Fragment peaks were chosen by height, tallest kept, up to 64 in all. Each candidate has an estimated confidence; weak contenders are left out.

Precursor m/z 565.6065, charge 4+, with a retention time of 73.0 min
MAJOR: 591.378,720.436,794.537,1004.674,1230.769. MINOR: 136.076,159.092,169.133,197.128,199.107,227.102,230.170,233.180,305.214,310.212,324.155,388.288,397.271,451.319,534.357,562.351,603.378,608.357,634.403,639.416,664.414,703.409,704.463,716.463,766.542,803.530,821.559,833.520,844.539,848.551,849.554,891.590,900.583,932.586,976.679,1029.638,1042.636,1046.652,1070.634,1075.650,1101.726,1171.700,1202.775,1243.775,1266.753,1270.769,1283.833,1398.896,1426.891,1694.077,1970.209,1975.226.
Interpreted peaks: 451.319 y1, 534.357 y2, 720.436 y3, 833.520 y4, 932.586 y5, 1029.638 y6, 794.537 b2, 891.590 b3, 1004.674 b4, 1101.726 b5, 1230.769 b6, 664.414 b7^2, 1426.891 b8, 703.409 y3-NH3, 766.542 a2, 976.679 a4, 1202.775 a6, 1398.896 a8, 169.133 internal PV-CO, 197.128 internal PV, 199.107 internal PE-CO, 227.102 internal PE, 310.212 internal PVL, 324.155 internal PEP, 159.092 immonium W, 305.214 cleaved tag
Shortlist:
- [TMTpro]-GK[TMTpro]PLPEPVLWT[Dehydrated]K[TMTpro], 0.90
PTMs: a TMTpro tag on the N-terminus, a TMTpro tag on K2, dehydration on T11 and a TMTpro tag on K12
Monoisotopic mass: 2258.3972 Da
Source protein: Cell adhesion molecule 2 (Cadm2, Q1WIM2)
Neutral mass: 2258.397 Da
Order not fixed by the main ion series: G1-K2

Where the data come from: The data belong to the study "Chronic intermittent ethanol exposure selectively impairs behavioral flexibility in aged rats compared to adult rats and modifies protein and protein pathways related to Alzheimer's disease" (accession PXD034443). The sample originates from Rattus norvegicus. The sample: material: hippocampus; time: young adult (8 weeks old at start); tmt mix: ethanol gavage and water gavage rats; fraction: 18. The peptides come from proteins digested with trypsin. Data acquired on Q Exactive HF.